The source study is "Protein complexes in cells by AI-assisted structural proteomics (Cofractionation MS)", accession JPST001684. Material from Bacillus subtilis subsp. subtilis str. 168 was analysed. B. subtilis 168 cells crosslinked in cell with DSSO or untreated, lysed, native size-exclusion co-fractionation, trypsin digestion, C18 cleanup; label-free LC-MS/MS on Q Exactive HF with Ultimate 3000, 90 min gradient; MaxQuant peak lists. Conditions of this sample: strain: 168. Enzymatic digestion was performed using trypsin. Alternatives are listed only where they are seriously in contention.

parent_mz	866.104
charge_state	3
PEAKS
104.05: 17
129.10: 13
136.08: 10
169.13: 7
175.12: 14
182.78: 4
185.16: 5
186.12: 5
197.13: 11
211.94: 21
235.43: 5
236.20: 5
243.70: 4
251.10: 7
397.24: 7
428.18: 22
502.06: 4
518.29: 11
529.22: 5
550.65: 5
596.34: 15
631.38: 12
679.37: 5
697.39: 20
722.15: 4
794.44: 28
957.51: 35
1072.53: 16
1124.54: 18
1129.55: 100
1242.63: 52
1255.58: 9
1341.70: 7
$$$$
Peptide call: DGKPVVTPSQDMVLGN(+0.98)YYLTLER
Confidence: 0.99
Mods: deamidation on N16
Calculated mass: 2595.2891 Da
Cleavages seen: 11 of 22
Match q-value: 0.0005
Neutral mass: 2595.290 Da
Order not shown by the fragments: D1-V6, S9-M12, T20-E22
What each peak is: 104.05 = imm(M); 136.08 = imm(Y); 169.13 = internal-PV-CO; 175.12 = y1; 186.12 = internal-GK; 197.13 = internal-PV; 397.24 = internal-PVVT; 428.18 = internal-PSQD; 518.29 = y4; 596.34 = b6; 631.38 = y5; 679.37 = b7-H2O; 697.39 = b7; 794.44 = b8; 957.51 = y7; 1072.53 = y8; 1129.55 = y9; 1242.63 = y10; 1255.58 = b12; 1341.70 = y11